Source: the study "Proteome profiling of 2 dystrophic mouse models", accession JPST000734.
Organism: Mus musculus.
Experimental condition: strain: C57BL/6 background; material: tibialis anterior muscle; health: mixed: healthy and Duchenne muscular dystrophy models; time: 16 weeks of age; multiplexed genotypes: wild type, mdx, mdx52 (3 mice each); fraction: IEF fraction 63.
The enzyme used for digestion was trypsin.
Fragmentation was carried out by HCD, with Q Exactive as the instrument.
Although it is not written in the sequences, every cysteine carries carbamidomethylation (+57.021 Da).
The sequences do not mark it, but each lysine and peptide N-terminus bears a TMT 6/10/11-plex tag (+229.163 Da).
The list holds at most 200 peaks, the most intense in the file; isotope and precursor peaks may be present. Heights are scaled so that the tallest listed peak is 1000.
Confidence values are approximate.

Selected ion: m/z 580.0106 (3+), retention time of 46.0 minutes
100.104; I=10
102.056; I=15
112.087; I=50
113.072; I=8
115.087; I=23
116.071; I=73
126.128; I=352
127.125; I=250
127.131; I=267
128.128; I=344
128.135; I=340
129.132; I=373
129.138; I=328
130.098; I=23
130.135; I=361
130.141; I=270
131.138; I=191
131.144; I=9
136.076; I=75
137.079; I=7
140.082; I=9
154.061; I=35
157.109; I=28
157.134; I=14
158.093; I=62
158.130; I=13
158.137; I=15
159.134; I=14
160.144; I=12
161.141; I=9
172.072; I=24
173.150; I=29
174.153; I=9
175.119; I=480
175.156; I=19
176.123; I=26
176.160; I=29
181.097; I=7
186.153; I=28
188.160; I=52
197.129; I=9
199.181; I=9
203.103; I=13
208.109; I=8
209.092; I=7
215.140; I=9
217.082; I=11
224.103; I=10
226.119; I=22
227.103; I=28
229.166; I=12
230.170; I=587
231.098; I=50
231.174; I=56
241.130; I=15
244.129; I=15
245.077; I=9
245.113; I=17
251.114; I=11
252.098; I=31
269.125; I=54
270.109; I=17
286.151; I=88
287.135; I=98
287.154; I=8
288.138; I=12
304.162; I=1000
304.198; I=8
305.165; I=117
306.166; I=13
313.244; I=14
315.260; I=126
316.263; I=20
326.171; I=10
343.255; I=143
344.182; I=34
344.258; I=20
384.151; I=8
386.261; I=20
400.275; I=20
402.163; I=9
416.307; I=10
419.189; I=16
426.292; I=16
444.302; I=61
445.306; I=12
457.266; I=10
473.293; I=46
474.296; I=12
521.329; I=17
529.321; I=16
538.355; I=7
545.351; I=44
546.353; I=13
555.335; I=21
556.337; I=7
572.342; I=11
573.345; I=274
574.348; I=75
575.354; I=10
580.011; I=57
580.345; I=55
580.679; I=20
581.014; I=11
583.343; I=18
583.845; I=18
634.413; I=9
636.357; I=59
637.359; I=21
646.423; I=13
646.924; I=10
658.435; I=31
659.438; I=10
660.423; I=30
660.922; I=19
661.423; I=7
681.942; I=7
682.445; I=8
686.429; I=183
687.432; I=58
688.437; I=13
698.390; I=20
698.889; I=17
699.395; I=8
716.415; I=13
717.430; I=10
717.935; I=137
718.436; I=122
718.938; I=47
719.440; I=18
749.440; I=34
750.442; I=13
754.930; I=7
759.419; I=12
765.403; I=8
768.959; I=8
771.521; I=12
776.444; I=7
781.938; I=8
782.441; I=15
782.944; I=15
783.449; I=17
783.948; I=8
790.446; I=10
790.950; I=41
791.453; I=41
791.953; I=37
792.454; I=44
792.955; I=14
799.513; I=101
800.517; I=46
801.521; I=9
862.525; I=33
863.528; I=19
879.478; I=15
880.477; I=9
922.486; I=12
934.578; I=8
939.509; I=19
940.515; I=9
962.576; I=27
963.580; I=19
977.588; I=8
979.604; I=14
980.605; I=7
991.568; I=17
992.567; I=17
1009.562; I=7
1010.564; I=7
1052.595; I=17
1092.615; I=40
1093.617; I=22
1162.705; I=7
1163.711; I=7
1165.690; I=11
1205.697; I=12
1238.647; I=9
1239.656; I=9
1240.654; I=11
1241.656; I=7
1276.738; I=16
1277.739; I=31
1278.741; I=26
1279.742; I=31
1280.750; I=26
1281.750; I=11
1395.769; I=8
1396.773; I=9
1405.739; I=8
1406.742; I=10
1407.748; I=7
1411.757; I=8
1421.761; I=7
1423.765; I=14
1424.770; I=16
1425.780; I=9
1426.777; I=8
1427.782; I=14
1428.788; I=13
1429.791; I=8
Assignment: ITELLYKDER
Estimated confidence: 0.99
Modifications: only the fixed ones | Chemical formula: C73[13C]8H134N16[15N]2O23 | Monoisotopic mass: 1737.0078 Da | Bonds covered: 9 of 9 | Taxon: Mus musculus | Measured neutral mass: 1737.010 Da | Stretches of unproven order: none
Peaks accounted for: 102.056: imm(E), 112.087: imm(R-NH3), 126.128: reporter ion, 127.125: reporter ion, 127.131: reporter ion, 128.128: reporter ion, 128.135: reporter ion, 129.132: reporter ion, 129.138: reporter ion, 130.135: reporter ion, 130.141: reporter ion, 131.138: reporter ion, 131.144: reporter ion, 136.076: imm(Y), 137.079: imm(Y) isotope, 157.109: y1-H2O, 158.093: y1-NH3, 175.119: y1, 176.123: y1 isotope, 203.103: TE-CO internal, 217.082: DE-CO internal, 230.170: intact tag, 231.098: TE internal, 231.174: intact tag isotope, 245.077: DE internal, 286.151: y2-H2O, 287.135: y2-NH3, 287.154: y2-H2O isotope, 288.138: y2-NH3 isotope, 304.162: y2, 305.165: y2 isotope, 306.166: y2 2nd isotope, 315.260: a1, 316.263: a1 isotope, 326.171: TEL-H2O internal, 343.255: b1, 344.182: TEL internal, 344.258: b1 isotope, 402.163: y3-NH3, 416.307: a2, 419.189: y3, 426.292: b2-H2O, 444.302: b2, 445.306: b2 isotope, 457.266: TELL internal, 473.293: KD internal, 474.296: KD internal isotope, 521.329: YK internal, 545.351: a3, 546.353: a3 isotope, 555.335: b3-H2O, 556.337: b3-H2O isotope, 573.345: b3, 574.348: b3 isotope, 575.354: b3 2nd isotope, 580.011: prec^3+, 580.345: prec^3+ isotope, 580.679: prec^3+ 2nd isotope, 581.014: prec^3+ 3rd isotope, 583.343: y7^2+, 583.845: y7^2+ isotope, 634.413: LYK internal, 636.357: YKD internal, 637.359: YKD internal isotope, 658.435: a4, 659.438: a4 isotope, 660.423: b7^2+, 660.922: b7^2+ isotope, 661.423: b7^2+ 2nd isotope, 686.429: b4, 687.432: b4 isotope, 688.437: b4 2nd isotope, 698.390: y9^2+, 698.889: y9^2+ isotope, 699.395: y9^2+ 2nd isotope, 717.935: b8^2+, 718.436: b8^2+ isotope, 718.938: b8^2+ 2nd isotope, 719.440: b8^2+ 3rd isotope, 749.440: LYKD internal, 750.442: LYKD internal isotope, 759.419: y4-NH3, 765.403: YKDE internal, 771.521: a5, 776.444: y4, 799.513: b5, 800.517: b5 isotope, 801.521: b5 2nd isotope, 922.486: y5-NH3, 934.578: a6, 939.509: y5, 940.515: y5 isotope, 962.576: b6, 963.580: b6 isotope, 1052.595: y6, 1165.690: y7, 1395.769: y9, 1396.773: y9 isotope